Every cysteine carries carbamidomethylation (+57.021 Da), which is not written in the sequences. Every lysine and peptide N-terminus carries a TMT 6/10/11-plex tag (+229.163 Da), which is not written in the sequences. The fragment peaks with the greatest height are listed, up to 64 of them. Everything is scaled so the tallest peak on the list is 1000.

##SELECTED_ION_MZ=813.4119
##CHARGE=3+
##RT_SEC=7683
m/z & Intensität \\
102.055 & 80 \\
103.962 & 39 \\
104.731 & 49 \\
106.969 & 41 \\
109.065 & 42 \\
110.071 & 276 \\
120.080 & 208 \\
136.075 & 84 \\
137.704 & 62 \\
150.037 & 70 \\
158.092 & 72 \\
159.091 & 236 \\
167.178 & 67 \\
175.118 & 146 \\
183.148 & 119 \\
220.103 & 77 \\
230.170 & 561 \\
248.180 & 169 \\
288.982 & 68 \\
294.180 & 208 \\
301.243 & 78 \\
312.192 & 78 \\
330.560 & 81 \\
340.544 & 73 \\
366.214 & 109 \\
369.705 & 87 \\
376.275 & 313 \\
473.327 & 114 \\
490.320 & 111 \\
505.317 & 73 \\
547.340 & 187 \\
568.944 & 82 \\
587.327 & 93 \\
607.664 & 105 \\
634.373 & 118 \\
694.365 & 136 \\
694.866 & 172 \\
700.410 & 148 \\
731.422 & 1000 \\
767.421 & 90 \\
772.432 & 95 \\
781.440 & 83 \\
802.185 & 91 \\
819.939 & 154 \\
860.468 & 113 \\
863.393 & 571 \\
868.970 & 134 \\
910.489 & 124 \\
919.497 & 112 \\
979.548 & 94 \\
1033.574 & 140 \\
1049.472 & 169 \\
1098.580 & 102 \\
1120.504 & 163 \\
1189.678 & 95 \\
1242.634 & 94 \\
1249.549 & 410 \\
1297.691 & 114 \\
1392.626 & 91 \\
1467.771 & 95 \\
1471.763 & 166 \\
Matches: {"SSGDGTEWAEPITFPSGGGK": "confident"}
Elemental formula: C102[13C]8H166N24[15N]2O36; Theoretical neutral mass: 2437.2167 Da; Precursor error: -1.2 ppm; Matched intensity: 52%; Bond coverage: 10 of 19
Interpreted peaks: {"Imm-E": 102.06, "Imm-F": 120.08, "Imm-W": 159.09, "whole tag": 230.17, "PIT-H2O internal": 294.18, "PIT internal": 312.19, "y6^2": 366.21, "y1": 376.28, "y3": 490.32, "y4": 547.34, "y5": 634.37, "y6": 731.42, "b7": 863.39, "y8": 979.55, "b8": 1049.47, "b9": 1120.50, "y10": 1189.68, "b10": 1249.55}

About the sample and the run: Organism(s): Felis catus. The sample: material: kidney cortex. Digestion protease: trypsin. The instrument in this experiment was Orbitrap Fusion Lumos.